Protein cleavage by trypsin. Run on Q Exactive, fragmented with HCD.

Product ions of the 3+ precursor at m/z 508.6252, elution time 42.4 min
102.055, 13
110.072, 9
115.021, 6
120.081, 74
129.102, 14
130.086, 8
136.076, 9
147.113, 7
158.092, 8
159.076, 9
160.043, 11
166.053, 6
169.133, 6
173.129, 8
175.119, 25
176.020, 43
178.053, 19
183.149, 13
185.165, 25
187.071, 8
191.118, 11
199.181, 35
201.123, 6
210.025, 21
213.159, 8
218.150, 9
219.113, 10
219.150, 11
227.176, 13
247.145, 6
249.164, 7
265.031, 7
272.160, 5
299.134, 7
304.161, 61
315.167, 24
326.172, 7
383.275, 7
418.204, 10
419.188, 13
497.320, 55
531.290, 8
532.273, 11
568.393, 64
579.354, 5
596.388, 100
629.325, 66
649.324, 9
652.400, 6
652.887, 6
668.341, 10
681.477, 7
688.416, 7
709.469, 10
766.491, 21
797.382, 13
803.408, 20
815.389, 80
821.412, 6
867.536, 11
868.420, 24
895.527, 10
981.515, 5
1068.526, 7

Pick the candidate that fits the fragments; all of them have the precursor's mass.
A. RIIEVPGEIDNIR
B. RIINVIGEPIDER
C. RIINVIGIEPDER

Answer B: RIINVIGEPIDER. Totals of matched b and y ions: 2 for A, 14 for B and 10 for C.

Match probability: 99%
Peaks accounted for: imm(E) = 102.055; y1-NH3 = 158.092; int. GE-CO = 159.076; y1 = 175.119; int. VI-CO = 185.165; int. GE = 187.071; int. II-CO = 199.181; int. VI = 213.159; int. II = 227.176; b4^2 = 249.164; y2 = 304.161; y5^2 = 315.167; int. PID = 326.172; b3 = 383.275; y3 = 419.188; b4 = 497.320; y4 = 532.273; a5 = 568.393; b5-NH3 = 579.354; b5 = 596.388; y5 = 629.325; a6 = 681.477; b6 = 709.469; b7 = 766.491; y7-H2O = 797.382; y7 = 815.389; a8 = 867.536; b8 = 895.527